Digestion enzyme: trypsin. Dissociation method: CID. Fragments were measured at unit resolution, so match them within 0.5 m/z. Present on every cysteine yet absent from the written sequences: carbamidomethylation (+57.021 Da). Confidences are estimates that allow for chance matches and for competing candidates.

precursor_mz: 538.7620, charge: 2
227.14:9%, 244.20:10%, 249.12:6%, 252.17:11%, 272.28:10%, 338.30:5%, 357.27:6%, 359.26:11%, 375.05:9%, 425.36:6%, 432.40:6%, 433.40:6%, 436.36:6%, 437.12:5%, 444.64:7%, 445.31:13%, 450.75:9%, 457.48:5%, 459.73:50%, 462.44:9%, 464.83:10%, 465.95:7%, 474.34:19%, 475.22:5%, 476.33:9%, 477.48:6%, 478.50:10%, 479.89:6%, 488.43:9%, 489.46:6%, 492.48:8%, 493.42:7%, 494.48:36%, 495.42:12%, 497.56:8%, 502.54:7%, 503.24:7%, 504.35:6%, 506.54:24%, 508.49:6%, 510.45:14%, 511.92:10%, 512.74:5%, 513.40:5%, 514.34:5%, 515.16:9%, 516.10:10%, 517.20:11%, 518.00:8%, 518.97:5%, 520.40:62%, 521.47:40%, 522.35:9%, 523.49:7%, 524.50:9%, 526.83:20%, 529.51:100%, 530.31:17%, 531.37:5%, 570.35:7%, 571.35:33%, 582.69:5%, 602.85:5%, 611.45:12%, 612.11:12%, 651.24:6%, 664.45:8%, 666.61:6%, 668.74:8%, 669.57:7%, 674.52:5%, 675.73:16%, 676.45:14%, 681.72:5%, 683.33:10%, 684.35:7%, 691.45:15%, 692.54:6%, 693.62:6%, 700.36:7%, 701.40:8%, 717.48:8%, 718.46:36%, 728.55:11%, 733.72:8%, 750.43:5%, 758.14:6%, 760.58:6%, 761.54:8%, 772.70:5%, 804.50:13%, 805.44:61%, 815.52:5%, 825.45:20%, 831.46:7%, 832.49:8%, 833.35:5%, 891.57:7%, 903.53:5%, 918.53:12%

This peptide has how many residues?
10 amino acid residues.

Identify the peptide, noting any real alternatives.
SALSFGM[+15.9949]DPK[+8.0142] (0.99)

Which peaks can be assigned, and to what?
  252.17 y2 +PK[+8.0142]
  514.34 y4 +M[+15.9949]D
  571.35 y5 +G
  718.46 y6 +F
  805.44 y7 +S
  918.53 y8 +L
  459.73 y8++
  272.28 b3 +SAL
  359.26 b4 +S
  825.45 b8
  700.36 y6-H2O
  701.40 y6-NH3
  244.20 a3
  529.51 precursor-H2O++